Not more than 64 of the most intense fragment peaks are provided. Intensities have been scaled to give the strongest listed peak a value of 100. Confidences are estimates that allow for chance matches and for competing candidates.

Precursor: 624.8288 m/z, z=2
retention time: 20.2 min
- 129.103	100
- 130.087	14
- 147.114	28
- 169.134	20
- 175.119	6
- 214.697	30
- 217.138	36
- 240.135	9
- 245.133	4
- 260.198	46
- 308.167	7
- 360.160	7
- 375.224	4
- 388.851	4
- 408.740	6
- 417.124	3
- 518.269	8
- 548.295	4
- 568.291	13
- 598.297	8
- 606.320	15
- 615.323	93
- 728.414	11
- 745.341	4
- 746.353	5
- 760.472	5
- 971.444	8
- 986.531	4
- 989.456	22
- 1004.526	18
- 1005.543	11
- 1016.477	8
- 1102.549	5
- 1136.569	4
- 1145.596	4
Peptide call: IMDEKEKDIK
ID confidence: 0.99
Mods: none | Chemical formula: C53H93N13O19S | Explained intensity: 54% | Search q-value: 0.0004 | Order taken from the database: E4-K7
Assignments:
y1-H2O 129.103
y2 260.198
a2 217.138
y1 147.114
b8 989.456
y8 1004.526
y1-NH3 130.087
y9++ 568.291
b8-H2O 971.444
b3 360.160
b9 1102.549
y8-H2O 986.531
y3 375.224
b2 245.133

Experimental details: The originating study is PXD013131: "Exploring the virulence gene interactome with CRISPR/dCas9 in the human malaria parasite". The sample was prepared from Plasmodium falciparum 3D7. The sample was digested using trypsin. Measured on Q Exactive HF-X (HCD).